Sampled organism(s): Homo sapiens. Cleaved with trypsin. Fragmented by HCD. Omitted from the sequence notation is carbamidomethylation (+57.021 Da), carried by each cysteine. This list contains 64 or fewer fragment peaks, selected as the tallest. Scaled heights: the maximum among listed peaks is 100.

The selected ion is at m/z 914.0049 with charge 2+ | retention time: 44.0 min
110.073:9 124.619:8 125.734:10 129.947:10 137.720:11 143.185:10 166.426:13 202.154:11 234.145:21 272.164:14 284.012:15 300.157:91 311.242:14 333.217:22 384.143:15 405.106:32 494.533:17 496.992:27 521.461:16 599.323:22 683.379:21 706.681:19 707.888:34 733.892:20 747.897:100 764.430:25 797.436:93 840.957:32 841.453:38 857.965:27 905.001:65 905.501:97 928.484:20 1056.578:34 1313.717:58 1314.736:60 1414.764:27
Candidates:
- LGELTGTVKESLHEVSK, firm
Formula: C79H135N21O28; Bonds covered: 10 of 16; Measured neutral mass: 1825.995 Da
Fragment assignments: 110.07 imm H | 234.15 y2 | 272.16 a3 | 300.16 b3 | 333.22 y3 | 599.32 y5 | 683.38 b13++ | 707.89 y13++ | 747.90 b14++ | 764.43 y14++ | 797.44 b15++ | 840.96 b16++ | 841.45 b16++ iso1 | 905.00 prec-H2O++ | 905.50 prec-NH3++ | 928.48 y8 | 1056.58 y9 | 1313.72 y12 | 1414.76 y13